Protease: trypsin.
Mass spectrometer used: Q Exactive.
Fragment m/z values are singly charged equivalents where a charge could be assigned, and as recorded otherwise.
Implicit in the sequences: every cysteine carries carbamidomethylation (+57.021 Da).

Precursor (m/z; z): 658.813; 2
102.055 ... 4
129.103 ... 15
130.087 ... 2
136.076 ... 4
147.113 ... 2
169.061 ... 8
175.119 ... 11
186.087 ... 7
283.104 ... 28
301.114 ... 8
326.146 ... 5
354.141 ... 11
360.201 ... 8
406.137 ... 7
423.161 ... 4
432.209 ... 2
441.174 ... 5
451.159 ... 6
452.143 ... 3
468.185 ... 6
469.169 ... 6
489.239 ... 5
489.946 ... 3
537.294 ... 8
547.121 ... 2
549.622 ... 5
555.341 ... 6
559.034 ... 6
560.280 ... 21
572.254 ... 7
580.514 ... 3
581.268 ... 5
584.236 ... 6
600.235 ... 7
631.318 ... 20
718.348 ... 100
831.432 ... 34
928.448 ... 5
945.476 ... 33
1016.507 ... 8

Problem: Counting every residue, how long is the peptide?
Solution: Residues: 13.

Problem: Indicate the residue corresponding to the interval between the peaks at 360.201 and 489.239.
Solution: Observed difference: 129.038. Matching residue: glutamate (E). Residue mass: 129.043.

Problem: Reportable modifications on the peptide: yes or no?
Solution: None.

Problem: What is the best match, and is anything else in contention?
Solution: EGNANISAAEANR
Confidence in the match: 99%
Next best: none close

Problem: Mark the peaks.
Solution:
- a1+, 102.06
- b2-H2O+, 169.06
- y1+, 175.12
- internal-NA, 186.09
- b3-H2O+, 283.10
- b3+, 301.11
- b4-H2O+, 354.14
- y3+, 360.20
- b5-H2O+, 468.19
- b5-NH3+, 469.17
- y4+, 489.24
- y5+, 560.28
- b6-H2O+, 581.27
- y6+, 631.32
- y7+, 718.35
- y8+, 831.43
- y9-NH3+, 928.45
- y9+, 945.48
- y10+, 1016.51

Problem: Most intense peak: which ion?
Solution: Ion y7+ is the peak at m/z 718.348: the last 7 residues (SAAEANR), charge 1+.

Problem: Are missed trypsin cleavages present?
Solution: No missed cleavages.

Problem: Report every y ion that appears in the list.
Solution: y1, y3, y4, y5, y6, y7, y8, y9 and y10.

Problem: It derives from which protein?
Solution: Uncharacterized protein (Tb11.01.0510, Q384L6), residues 162 to 174.